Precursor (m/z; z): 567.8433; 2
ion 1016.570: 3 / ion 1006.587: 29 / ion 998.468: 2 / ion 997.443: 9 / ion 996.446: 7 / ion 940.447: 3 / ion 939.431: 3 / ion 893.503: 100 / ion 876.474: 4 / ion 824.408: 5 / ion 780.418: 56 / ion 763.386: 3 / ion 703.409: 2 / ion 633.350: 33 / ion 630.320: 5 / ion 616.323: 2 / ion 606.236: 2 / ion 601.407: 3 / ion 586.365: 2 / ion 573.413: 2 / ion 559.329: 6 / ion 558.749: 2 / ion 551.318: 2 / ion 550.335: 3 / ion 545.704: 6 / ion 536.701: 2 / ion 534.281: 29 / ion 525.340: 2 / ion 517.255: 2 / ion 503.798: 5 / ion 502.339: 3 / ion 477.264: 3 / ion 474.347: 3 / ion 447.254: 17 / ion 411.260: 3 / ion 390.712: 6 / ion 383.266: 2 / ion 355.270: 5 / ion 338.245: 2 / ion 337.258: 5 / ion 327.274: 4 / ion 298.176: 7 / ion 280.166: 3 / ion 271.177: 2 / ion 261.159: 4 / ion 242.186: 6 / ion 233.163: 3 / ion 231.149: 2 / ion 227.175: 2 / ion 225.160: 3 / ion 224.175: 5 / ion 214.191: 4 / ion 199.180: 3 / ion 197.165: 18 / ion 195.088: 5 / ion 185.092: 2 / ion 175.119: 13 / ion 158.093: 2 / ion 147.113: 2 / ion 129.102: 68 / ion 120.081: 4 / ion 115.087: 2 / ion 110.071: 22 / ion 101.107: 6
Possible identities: {"KILFVGC[Propionamide]KR": "fair, 75%"}
Peak assignments: 175.119 [y1], 477.264 [y3], 534.281 [y4], 633.350 [y5], 780.418 [y6], 390.712 [y6^2], 893.503 [y7], 447.254 [y7^2], 1006.587 [y8], 503.798 [y8^2], 242.186 [b2], 355.270 [b3], 502.339 [b4], 601.407 [b5], 158.093 [y1-NH3], 517.255 [y4-NH3], 616.323 [y5-NH3], 763.386 [y6-NH3], 876.474 [y7-NH3], 224.175 [b2-H2O], 225.160 [b2-NH3], 337.258 [b3-H2O], 338.245 [b3-NH3], 101.107 [a1], 214.191 [a2], 327.274 [a3], 474.347 [a4], 573.413 [a5], 559.329 [p-NH3^2], 199.180 [int IL-CO], 227.175 [int IL], 233.163 [int LF-CO], 261.159 [int LF], 120.081 [immonium F]

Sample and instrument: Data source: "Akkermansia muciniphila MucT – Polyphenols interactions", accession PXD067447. Sample origin: Akkermansia muciniphila ATCC BAA-835. Proteolysis: trypsin. Instrument = Orbitrap Exploris 480; fragmentation = HCD.